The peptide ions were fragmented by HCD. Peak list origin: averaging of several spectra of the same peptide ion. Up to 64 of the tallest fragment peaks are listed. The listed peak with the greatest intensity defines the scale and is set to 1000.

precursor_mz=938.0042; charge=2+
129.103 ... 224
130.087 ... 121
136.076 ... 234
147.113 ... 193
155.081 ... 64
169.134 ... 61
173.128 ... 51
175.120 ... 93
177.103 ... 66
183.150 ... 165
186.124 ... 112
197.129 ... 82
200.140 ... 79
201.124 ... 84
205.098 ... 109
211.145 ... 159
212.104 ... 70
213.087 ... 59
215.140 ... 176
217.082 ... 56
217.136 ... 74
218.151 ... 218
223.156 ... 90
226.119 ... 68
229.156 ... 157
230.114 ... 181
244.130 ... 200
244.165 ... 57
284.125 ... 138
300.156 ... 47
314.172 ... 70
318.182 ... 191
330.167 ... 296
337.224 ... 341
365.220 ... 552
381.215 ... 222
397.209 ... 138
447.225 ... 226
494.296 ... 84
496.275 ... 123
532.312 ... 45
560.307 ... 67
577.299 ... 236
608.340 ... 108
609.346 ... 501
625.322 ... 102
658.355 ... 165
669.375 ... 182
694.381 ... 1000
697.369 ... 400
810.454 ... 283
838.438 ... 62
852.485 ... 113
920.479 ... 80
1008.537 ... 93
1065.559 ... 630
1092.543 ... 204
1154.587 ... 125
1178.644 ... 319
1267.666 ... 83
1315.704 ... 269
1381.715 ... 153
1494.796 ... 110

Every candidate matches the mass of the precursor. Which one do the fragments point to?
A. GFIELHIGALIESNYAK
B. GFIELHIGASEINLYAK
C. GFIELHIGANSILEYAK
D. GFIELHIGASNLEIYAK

Selected: B, GFIELHIGASEINLYAK.

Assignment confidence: 99%
Assignments: 129.103 y1-H2O; 130.087 y1-NH3; 136.076 imm(Y); 147.113 y1; 177.103 a2; 200.140 y2-H2O; 201.124 y2-NH3; 205.098 b2; 217.082 SE internal; 218.151 y2; 318.182 b3; 330.167 SEI internal; 381.215 y3; 447.225 b4; 494.296 y4; 532.312 a5; 560.307 b5; 608.340 y5; 658.355 y12(2+); 669.375 a6; 697.369 b6; 810.454 b7; 1008.537 y9; 1065.559 y10; 1154.587 b11; 1178.644 y11; 1267.666 b12; 1315.704 y12; 1381.715 b13; 1494.796 b14